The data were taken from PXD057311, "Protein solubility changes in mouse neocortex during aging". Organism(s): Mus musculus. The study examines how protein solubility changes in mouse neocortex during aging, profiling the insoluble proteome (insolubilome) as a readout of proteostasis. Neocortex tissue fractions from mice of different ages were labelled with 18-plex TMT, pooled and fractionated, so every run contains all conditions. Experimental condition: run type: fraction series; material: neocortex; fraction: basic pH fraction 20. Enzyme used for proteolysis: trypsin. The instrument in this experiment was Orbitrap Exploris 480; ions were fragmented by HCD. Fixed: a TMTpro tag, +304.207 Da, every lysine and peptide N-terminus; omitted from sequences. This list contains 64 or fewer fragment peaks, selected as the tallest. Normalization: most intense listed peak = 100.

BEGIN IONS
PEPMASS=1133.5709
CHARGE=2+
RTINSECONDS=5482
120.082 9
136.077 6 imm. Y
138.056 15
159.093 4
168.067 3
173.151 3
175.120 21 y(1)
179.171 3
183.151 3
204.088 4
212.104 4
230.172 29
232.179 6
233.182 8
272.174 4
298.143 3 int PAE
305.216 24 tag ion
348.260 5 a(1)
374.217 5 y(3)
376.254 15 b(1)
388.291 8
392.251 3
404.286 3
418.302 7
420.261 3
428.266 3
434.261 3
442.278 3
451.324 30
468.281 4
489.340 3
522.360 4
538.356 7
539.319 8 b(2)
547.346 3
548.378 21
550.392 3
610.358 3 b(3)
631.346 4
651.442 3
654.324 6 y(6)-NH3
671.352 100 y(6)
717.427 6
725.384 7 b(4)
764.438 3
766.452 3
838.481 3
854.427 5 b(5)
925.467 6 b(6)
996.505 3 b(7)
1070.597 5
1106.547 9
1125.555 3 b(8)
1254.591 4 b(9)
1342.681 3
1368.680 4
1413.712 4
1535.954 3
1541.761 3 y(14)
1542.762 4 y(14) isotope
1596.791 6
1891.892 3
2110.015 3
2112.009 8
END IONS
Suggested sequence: AYADEAAEELLDPAEAQR
Certainty: 99%
Modifications: only the fixed ones
Elemental formula: C91[13C]7H153N23[15N]2O36
Error: +8.2 ppm
From protein: Plexin-D1 (Plxnd1, Q3UH93)
Organism: Mus musculus
Residues whose order the peaks leave open: L10-D12, P13-E15, A16-Q17